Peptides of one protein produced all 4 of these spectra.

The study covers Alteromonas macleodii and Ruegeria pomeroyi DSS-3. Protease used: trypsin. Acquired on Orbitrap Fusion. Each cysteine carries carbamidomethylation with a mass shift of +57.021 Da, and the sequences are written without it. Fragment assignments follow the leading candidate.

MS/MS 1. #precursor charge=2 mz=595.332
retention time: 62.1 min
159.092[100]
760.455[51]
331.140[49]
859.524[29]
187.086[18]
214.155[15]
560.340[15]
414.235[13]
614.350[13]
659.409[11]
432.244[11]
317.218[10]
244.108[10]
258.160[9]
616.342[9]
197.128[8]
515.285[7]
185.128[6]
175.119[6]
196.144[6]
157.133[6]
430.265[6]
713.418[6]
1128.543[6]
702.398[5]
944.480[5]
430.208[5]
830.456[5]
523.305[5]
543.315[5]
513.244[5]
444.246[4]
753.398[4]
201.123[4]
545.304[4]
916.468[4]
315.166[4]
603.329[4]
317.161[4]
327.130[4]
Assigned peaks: {"y3": 317.218, "y4": 432.244, "y5": 560.340, "y6": 659.409, "y7": 760.455, "y8": 859.524, "y8 2+": 430.265, "y9 2+": 523.305, "b3": 331.140, "b4": 430.208, "b9": 944.480, "y4-H2O": 414.235, "y5-NH3": 543.315, "b5-H2O": 513.244, "internal VT": 201.123, "internal GW": 244.108, "internal KDA": 315.166, "internal TVKD": 444.246, "immonium W": 159.092}
Leading candidate: SGWVTVKDAVK 99%
Apparently also in the isolation window: QIPNDSPDYHAAELGR, 3+, precursor 594.95. Ions: y1 175.119, y5 545.304, y6 616.342, y7 753.398, y8 916.468, y10 1128.543

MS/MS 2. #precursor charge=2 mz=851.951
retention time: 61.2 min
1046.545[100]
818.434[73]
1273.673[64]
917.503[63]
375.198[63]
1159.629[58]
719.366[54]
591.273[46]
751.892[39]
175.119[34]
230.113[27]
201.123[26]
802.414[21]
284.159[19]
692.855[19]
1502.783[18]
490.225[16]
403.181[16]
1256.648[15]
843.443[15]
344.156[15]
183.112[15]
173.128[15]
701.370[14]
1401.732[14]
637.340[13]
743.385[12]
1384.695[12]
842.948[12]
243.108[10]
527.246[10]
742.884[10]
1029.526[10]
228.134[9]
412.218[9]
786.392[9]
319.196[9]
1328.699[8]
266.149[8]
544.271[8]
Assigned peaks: {"y1": 175.119, "y3": 375.198, "y4": 490.225, "y5": 591.273, "y6": 719.366, "y7": 818.434, "y8": 917.503, "y9": 1046.545, "y10": 1159.629, "y11": 1273.673, "y11 2+": 637.340, "y12": 1401.732, "y12 2+": 701.370, "y13": 1502.783, "y13 2+": 751.892, "y14 2+": 802.414, "b2": 201.123, "b5": 544.271, "b7": 786.392, "b12": 1328.699, "y9-NH3": 1029.526, "y11-NH3": 1256.648, "y12-NH3": 1384.695, "y12-NH3 2+": 692.855, "y13-H2O 2+": 742.884, "y13-NH3 2+": 743.385, "b2-H2O": 183.112, "b3-H2O": 284.159, "b4-H2O": 412.218, "b5-NH3": 527.246, "a2": 173.128, "precursor-H2O 2+": 842.948, "precursor-NH3 2+": 843.443, "internal NL": 228.134, "internal TQ": 230.113, "internal QN": 243.108, "internal TQN": 344.156}
Leading candidate: VTTQNLEVVKTDAER 99%

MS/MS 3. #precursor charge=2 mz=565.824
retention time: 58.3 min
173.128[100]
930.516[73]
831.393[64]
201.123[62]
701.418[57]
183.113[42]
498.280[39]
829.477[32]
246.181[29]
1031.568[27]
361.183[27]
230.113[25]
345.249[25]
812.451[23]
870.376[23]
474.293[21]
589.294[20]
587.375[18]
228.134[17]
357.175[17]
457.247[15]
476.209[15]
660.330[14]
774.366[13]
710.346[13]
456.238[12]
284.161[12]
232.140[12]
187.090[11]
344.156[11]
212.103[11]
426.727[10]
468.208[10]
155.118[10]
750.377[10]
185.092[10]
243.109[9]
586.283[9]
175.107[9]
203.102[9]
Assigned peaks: {"y2": 246.181, "y3": 345.249, "y4": 474.293, "y5": 587.375, "y6": 701.418, "y7": 829.477, "y8": 930.516, "y9": 1031.568, "b2": 201.123, "y7-NH3": 812.451, "b2-H2O": 183.113, "b3-H2O": 284.161, "a2": 173.128, "internal TT-CO": 175.107, "internal TT-H2O": 185.092, "internal TT": 203.102, "internal TQ-H2O": 212.103, "internal NL": 228.134, "internal TQ": 230.113, "internal QN": 243.109, "internal TQN": 344.156, "internal NLE": 357.175}
Leading candidate: VTTQNLEVVK 99%

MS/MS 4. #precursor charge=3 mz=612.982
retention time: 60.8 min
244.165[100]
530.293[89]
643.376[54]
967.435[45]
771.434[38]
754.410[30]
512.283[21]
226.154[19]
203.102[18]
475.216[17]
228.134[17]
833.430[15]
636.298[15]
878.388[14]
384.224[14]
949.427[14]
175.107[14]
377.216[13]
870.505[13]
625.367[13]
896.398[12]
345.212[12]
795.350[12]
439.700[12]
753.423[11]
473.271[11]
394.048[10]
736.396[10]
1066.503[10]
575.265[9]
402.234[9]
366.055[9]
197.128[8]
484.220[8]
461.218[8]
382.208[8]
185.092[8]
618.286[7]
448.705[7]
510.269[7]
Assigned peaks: {"y2": 244.165, "y3": 345.212, "y4": 402.234, "y5": 473.271, "y6": 530.293, "y7": 643.376, "y8": 771.434, "y9": 870.505, "b2": 203.102, "b5": 575.265, "b7": 795.350, "b8": 896.398, "b8 2+": 448.705, "b9": 967.435, "b9 2+": 484.220, "b10": 1066.503, "y2-H2O": 226.154, "y4-H2O": 384.224, "y5-H2O 2+": 228.134, "y6-H2O": 512.283, "y7-H2O": 625.367, "y8-H2O": 753.423, "y8-NH3": 754.410, "y8-H2O 2+": 377.216, "b2-H2O": 185.092, "b8-H2O": 878.388, "b8-H2O 2+": 439.700, "b9-H2O": 949.427, "b9-H2O 2+": 475.216, "a2": 175.107}
Leading candidate: TTEKDGYTAVQLGAGTPK 99%

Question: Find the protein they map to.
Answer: Large ribosomal subunit protein uL3 (rplC, Q5LLU6, Ruegeria pomeroyi).

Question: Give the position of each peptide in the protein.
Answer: TTEKDGYTAVQLGAGTPK (40-57), VTTQNLEVVK (171-180), VTTQNLEVVKTDAER (171-185), SGWVTVKDAVK (199-209).

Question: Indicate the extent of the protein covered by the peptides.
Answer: Coverage 18% (44/241 residues).